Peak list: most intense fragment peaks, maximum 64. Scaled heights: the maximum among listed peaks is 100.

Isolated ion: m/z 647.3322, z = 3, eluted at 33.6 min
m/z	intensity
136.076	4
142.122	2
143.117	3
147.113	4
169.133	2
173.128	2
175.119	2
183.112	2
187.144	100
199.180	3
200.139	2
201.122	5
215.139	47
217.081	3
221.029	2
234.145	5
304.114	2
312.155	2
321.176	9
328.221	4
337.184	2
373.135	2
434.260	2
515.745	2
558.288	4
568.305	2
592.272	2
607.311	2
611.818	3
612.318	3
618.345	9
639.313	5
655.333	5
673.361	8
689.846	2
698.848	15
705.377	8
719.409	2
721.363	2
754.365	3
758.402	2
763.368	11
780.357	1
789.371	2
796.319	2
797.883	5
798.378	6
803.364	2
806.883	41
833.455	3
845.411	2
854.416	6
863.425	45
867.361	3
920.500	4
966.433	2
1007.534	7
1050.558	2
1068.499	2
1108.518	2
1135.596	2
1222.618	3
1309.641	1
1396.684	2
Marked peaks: 147.113 y1 | 234.145 y2 | 321.176 y3 | 434.260 y4 | 618.345 y6 | 705.377 y7 | 920.500 y9 | 1007.534 y10 | 1135.596 y11 | 568.305 y11^2+ | 1222.618 y12 | 611.818 y12^2+ | 1309.641 y13 | 655.333 y13^2+ | 1396.684 y14 | 698.848 y14^2+ | 763.368 y15^2+ | 806.883 y16^2+ | 863.425 y17^2+ | 215.139 b2 | 328.221 b3 | 689.846 y14-H2O^2+ | 754.365 y15-H2O^2+ | 797.883 y16-H2O^2+ | 798.378 y16-NH3^2+ | 854.416 y17-H2O^2+ | 845.411 b17-NH3^2+ | 187.144 a2 | 173.128 internal LS-CO | 183.112 internal LS-H2O | 201.122 internal LS | 217.081 internal SE | 304.114 internal SES | 612.318 y12^2+ 13C
Interpretation: TLLSESSSQSSKSPSLSSK
Estimated probability: 99%
PTMs: none
Formula: C79H138N22O34
Calculated monoisotopic mass: 1938.9746 Da
Mass error: +0.1 ppm
Explained intensity: 83%
Protein: Ubiquitin carboxyl-terminal hydrolase 24 (USP24, Q9UPU5)
Protein positions: 1129-1147
Precursor neutral mass: 1938.975 Da

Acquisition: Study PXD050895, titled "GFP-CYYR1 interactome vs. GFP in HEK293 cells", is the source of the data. This one is from Homo sapiens. Sample details: strain: HEK293; material: cell lysate; extract: GFP-Trap affinity pull-down. For digestion, trypsin was used. Acquisition: HCD on Q Exactive HF-X.